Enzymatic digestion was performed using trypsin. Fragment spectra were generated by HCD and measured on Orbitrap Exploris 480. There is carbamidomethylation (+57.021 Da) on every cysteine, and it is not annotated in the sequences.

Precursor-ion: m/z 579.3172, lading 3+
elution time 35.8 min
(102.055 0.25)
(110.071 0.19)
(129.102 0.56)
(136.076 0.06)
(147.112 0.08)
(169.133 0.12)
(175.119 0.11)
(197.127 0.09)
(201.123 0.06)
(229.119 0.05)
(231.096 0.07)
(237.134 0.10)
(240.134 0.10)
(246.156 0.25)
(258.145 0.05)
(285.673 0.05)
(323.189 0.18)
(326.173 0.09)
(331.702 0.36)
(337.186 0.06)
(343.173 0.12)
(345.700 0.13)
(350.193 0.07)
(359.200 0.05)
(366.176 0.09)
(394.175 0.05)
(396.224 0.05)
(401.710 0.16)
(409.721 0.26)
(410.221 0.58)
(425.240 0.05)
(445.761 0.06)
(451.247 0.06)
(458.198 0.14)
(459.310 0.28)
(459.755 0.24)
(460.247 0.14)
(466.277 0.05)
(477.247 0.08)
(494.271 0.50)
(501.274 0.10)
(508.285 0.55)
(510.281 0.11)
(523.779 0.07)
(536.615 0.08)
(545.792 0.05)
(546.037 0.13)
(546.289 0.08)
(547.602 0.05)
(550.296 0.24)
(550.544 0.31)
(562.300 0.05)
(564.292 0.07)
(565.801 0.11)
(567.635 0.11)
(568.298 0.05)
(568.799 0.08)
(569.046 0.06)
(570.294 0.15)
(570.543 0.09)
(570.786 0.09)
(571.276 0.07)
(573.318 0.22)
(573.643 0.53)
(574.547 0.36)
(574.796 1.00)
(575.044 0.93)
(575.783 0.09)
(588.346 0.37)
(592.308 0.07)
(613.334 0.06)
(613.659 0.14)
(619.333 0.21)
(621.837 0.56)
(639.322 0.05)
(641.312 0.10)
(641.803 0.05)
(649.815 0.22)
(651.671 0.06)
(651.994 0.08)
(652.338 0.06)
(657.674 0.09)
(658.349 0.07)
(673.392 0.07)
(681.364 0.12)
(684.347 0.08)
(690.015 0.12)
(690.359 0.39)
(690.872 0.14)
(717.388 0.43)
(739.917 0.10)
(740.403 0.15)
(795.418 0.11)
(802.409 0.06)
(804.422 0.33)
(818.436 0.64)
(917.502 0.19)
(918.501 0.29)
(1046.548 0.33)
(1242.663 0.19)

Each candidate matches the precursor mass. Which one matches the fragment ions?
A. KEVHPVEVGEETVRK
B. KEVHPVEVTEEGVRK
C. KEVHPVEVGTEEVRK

Answer: B

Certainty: 0.99
Fragment assignments:
147.112  y1
588.346  y5
717.388  y6
359.200  y6++
818.436  y7
409.721  y7++
917.502  y8
1046.548  y9
523.779  y9++
1242.663  y11
621.837  y11++
804.422  y14++
536.615  y14+++
258.145  b2
494.271  b4
345.700  b6++
410.221  b7++
918.501  b8
459.755  b8++
510.281  b9++
574.796  b10++
639.322  b11++
795.418  b14++
129.102  y1-H2O
285.673  y5-H2O++
350.193  y6-H2O++
681.364  y12-H2O++
240.134  b2-H2O
477.247  b4-NH3
337.186  b6-NH3++
802.409  b7-NH3
401.710  b7-NH3++
451.247  b8-NH3++
501.274  b9-H2O++
565.801  b10-H2O++
466.277  a4
573.643  precursor-NH3+++
169.133  internal PV-CO
197.127  internal PV
201.123  internal VT
229.119  internal EV
231.096  internal TE
237.134  internal VH
326.173  internal PVE
366.176  internal EVH
425.240  internal PVEV
102.055  E immonium
110.071  H immonium